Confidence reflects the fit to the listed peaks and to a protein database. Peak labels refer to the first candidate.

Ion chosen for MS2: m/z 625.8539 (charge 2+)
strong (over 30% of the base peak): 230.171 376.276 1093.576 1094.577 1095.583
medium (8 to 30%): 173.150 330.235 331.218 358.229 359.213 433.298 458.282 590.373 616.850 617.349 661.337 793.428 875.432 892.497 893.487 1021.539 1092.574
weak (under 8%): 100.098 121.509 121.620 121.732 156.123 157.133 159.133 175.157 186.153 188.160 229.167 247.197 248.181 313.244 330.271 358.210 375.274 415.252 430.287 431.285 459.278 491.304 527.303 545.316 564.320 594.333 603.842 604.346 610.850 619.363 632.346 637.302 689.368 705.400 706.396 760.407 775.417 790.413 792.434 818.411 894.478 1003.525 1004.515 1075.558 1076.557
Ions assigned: 230.171 = intact tag | 331.218 = a(1) | 359.213 = b(1) | 376.276 = y(1) | 430.287 = a(2) | 433.298 = y(2) | 458.282 = b(2) | 527.303 = b(3)-H2O | 545.316 = b(3) | 616.850 = p-H2O++ | 617.349 = p-H2O++ iso1 | 619.363 = y(4) | 632.346 = b(4) | 689.368 = b(5) | 706.396 = y(5) | 775.417 = y(6)-H2O | 790.413 = a(6) | 793.428 = y(6) | 818.411 = b(6) | 875.432 = b(7) | 892.497 = y(7)
ID: [TMT6plex]-EVSSGEGK[TMT6plex]
Match confidence: very strong
Molecular formula: C47[13C]8H93N11[15N]2O19 | Precursor mass error: +1.0 ppm | Share of listed intensity explained: 46% | Backbone bonds with an ion: 7 of 7 | Protein match: small monomeric GTPase (RAP2B, I3KXU5) | Location: 125-132

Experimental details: The specimen is from Oreochromis niloticus niloticus. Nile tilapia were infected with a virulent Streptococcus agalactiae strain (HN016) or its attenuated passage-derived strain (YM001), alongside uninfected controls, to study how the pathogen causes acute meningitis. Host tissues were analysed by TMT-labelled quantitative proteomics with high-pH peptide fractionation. Sample conditions: fraction: 5. Enzyme used for proteolysis: trypsin. Fragmentation: HCD; instrument: Q Exactive.